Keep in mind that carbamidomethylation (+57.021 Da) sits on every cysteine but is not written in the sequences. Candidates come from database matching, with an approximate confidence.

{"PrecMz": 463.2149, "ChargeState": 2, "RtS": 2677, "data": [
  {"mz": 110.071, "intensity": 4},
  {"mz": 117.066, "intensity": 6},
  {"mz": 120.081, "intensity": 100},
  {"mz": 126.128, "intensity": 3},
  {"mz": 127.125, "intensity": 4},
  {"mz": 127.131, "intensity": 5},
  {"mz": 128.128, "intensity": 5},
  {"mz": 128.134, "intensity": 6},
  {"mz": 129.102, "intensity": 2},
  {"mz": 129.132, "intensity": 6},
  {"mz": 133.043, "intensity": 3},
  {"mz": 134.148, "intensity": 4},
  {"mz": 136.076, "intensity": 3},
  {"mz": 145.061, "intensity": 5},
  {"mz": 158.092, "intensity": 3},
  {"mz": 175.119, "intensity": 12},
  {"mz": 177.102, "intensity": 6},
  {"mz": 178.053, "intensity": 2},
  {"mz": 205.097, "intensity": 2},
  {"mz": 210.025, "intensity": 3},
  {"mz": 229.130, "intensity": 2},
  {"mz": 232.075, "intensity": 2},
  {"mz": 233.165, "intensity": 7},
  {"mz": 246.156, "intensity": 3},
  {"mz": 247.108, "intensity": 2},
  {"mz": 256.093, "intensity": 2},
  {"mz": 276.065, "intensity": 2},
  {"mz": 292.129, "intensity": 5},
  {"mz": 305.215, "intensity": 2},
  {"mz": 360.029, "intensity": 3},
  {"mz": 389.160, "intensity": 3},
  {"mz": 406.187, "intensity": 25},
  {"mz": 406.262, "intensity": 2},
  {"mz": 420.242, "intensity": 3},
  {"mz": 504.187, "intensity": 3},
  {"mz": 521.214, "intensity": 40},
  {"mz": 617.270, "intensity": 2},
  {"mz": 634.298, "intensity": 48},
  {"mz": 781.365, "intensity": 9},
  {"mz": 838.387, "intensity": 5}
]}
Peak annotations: 120.081 [imm(F)] | 634.298 [y5] | 521.214 [y4] | 406.187 [y3] | 175.119 [y1] | 781.365 [y6] | 117.066 [a2] | 177.102 [int GF-CO] | 145.061 [b2] | 838.387 [y7] | 292.129 [b3] | 504.187 [y4-NH3] | 158.092 [y1-NH3] | 133.043 [imm(C(cam))] | 389.160 [y3-NH3] | 246.156 [y2] | 617.270 [y5-NH3] | 229.130 [y2-NH3] | 276.065 [int DC] | 205.097 [int GF] | 232.075 [int CA]
Suggested sequence: SGFLDCAR
Probability: 0.99
Could also be: none
Cleavages seen: 7 of 7
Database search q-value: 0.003
From protein: Mitochondrial glutamate carrier 1 (Slc25a22, Q9D6M3)
Protein positions: 266-273
Protein's organism: Mus musculus
Observed mass: 924.415 Da
Termini: one end was not made by the enzyme
Residues whose order the peaks leave open: none

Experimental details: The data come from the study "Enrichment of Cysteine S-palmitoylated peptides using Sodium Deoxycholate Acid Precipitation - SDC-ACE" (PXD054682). Species in the dataset: Acyrthosiphon pisum and Mus musculus. Sample details: material: tissue membrane protein fraction (pooled TMT mix of six tissues); tmt channels: kidney, heart, brain, liver, brown adipose tissue, white adipose tissue (2 replicates each), tissue mixture; extract: SDC-ACE enriched de-palmitoylated peptides; method: TMTpro labelling, high pH RP fractionation, Orbitrap Exploris 480, HCD; fraction: high pH fraction 02. For digestion, trypsin was used. Acquired with HCD fragmentation.